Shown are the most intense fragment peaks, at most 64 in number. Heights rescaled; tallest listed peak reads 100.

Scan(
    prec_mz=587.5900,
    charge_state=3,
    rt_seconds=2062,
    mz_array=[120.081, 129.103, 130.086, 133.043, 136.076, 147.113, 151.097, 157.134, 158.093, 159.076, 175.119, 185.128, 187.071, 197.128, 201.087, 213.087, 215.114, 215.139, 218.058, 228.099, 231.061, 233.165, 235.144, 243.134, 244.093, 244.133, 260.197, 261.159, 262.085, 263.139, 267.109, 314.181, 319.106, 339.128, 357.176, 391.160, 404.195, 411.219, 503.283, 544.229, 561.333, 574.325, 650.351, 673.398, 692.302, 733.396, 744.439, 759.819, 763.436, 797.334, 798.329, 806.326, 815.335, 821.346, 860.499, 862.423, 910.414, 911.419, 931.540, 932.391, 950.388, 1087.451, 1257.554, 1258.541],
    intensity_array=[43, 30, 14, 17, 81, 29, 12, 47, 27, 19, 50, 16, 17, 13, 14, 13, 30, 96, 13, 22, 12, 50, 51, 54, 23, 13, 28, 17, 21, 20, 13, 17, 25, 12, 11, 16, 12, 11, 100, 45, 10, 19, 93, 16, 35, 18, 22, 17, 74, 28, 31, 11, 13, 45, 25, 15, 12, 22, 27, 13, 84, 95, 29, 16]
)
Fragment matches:
  692.30 y5
  821.35 y6 +E
  950.39 y7 +E
  1087.45 y8 +H
  544.23 y8²⁺
  1257.55 y10 +GI
  759.82 y12²⁺ +TC(+57.02)
  243.13 b2 +IE
  815.34 y13-H2O²⁺
  215.14 a2
  319.11 int(TC(+57.02)G)
  133.04 immonium C(cam)
Candidates, best first:
1) IETC(+57.02)GIHEEC(+57.02)RIED [90%]
Formula: C70H113N21O28S2 | Calculated monoisotopic mass: 1759.7505 Da | Matched intensity: 29% | Bond coverage: 6 of 13 | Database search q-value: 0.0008 | From protein: Mucin-2 (Fcgbpl1, E9PVG8) | Protein positions: 2006-2019 | Observed mass: 1759.748 Da | Peptide ends: one end was not made by the enzyme | Stretches of unproven order: I1-E2, T3-C4, G5-I6, C10-D14

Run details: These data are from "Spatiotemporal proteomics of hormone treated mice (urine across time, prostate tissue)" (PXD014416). The material is from Mus musculus. Conditions of this sample: material: prostate; treatment: untreated; time: 8 weeks. Proteins were subjected to digestion with trypsin. Fragmentation: HCD; instrument: Q Exactive.